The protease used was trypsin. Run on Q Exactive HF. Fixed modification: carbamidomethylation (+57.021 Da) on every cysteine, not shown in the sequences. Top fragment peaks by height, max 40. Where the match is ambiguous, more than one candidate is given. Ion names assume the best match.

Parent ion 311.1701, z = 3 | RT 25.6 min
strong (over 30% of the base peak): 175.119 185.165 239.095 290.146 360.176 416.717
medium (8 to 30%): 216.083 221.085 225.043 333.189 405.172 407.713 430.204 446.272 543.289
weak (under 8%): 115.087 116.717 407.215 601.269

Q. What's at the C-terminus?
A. Residue: arginine (R).

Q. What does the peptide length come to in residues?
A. Peptide length = 8 residues.

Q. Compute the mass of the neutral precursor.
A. 930.488 Da, which is the difference m/z − 1.00728 multiplied by 3.

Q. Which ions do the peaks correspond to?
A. [(175.119, "y1 +R"), (290.146, "y2 +D"), (405.172, "y3 +N(deam)"), (360.176, "y6 2+ +TGR"), (416.717, "y7 2+ +L"), (601.269, "y5-NH3"), (407.713, "y7-H2O 2+"), (185.165, "a2"), (430.204, "int. TGRN(deam)")]

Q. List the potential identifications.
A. {"VLTGRN(deam)DR": "99%"}

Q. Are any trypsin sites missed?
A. The peptide has 1, after R5.

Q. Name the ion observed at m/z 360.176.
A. m/z 360.176 is assigned as y6 2+, that is, the last 6 residues (TGRNDR), charge 2+.